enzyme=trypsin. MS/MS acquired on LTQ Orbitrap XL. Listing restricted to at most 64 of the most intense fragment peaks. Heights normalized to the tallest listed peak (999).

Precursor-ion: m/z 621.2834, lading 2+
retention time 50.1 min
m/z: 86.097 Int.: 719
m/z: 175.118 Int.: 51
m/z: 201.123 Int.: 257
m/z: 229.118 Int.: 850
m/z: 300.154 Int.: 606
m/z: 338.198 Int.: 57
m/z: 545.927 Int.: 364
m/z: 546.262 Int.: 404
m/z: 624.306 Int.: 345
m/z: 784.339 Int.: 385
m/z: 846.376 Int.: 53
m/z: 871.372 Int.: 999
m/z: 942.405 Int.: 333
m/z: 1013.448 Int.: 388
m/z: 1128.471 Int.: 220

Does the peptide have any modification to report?
Yep: carbamidomethylation on C6.

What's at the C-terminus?
Arginine (R).

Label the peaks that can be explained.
[(175.118, "y1 +R"), (624.306, "y5"), (784.339, "y6 +C[Carbamidomethyl]"), (871.372, "y7 +S"), (942.405, "y8 +A"), (1013.448, "y9 +A"), (1128.471, "y10 +D"), (229.118, "b2 +ID"), (300.154, "b3 +A"), (201.123, "a2"), (86.097, "Imm-L/I")]

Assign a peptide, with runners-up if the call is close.
IDAASC[Carbamidomethyl]GYQTR
Certainty: very high, 99%
Alternatives: none